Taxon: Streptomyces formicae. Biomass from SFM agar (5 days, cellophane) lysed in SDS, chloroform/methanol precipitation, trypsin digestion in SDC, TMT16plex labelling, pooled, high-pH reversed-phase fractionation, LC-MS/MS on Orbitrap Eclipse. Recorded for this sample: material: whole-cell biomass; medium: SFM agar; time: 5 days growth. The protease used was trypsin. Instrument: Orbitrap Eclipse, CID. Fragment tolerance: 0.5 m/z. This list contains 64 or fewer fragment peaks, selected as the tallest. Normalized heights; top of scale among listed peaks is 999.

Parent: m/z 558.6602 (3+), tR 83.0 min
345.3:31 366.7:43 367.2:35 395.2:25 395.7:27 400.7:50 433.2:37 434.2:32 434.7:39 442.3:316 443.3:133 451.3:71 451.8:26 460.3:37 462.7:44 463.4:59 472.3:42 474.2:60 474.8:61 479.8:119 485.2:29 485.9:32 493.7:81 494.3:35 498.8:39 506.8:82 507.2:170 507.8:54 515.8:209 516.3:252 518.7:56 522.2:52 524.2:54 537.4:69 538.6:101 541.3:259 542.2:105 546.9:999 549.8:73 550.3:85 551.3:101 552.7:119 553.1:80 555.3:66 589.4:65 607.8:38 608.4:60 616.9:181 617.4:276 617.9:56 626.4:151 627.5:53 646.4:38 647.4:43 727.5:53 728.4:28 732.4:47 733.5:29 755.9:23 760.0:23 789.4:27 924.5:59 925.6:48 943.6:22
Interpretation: [+304.2071]-QIWGGTTALPGLR
Confidence: high, 99%
Runners-up: -
Chemical formula: C70[13C]7H125N19[15N]2O20 | Theoretical neutral mass: 1672.9585 Da | Mass error: +0.1 ppm | Cleavages seen: 8 of 12 | Neutral mass: 1672.959 Da
Peak annotations: y3 = 345.3 | b1 = 433.2 | y4 = 442.3 | b7-H2O++ = 515.8 | b8-H2O++ = 551.3 | precursor-H2O+++ = 552.7 | y5 = 555.3 | b9++ = 616.9 | y6 = 626.4 | y6 13C = 627.5 | y7 = 727.5 | y7 13C = 728.4 | b3 = 732.4 | b3 13C = 733.5 | b4 = 789.4